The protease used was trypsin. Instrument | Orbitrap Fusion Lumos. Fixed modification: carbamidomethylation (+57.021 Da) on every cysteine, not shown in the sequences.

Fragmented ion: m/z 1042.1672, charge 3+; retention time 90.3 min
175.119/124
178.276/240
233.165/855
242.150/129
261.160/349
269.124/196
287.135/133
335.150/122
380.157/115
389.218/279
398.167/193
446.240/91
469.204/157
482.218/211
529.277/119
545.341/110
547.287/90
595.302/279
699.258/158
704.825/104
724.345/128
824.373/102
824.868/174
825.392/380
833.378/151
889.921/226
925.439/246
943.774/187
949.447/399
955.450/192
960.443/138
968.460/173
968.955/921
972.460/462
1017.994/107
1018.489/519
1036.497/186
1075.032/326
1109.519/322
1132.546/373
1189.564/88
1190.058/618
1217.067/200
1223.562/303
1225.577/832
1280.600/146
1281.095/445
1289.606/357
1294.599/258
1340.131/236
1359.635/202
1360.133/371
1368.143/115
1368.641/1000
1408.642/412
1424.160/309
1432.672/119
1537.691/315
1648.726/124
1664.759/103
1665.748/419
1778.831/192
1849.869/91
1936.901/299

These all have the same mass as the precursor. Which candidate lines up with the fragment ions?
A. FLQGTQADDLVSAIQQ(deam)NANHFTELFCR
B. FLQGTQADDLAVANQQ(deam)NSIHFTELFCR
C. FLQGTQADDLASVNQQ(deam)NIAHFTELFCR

A
The matched b and y ions number 34 for A, 21 for B and 24 for C.

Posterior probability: 95%
Identified fragments:
175.119  y1
233.165  a2
242.150  internal-LQ
261.160  b2
269.124  internal-QGT-H2O
287.135  internal-QGT
335.150  y2
389.218  b3
446.240  b4
482.218  y3
529.277  b5-H2O
547.287  b5
595.302  y4
704.825  y11++
724.345  y5
824.373  y13-H2O++
824.868  y13-NH3++
825.392  y6
833.378  y13++
889.921  y14++
925.439  y15++
955.450  y25+++
960.443  y16-NH3++
968.955  y16++
972.460  y7
1018.489  y17++
1036.497  precursor-NH3+++
1075.032  y18++
1109.519  y8
1132.546  y19++
1190.058  y20++
1217.067  y21-NH3++
1223.562  y9
1225.577  y21++
1280.600  y22-H2O++
1281.095  y22-NH3++
1289.606  y22++
1294.599  y10
1340.131  y23++
1359.635  y24-H2O++
1360.133  y24-NH3++
1368.641  y24++
1408.642  y11
1424.160  y25-NH3++
1432.672  y25++
1537.691  y12
1648.726  y13-NH3
1665.748  y13
1778.831  y14
1849.869  y15
1936.901  y16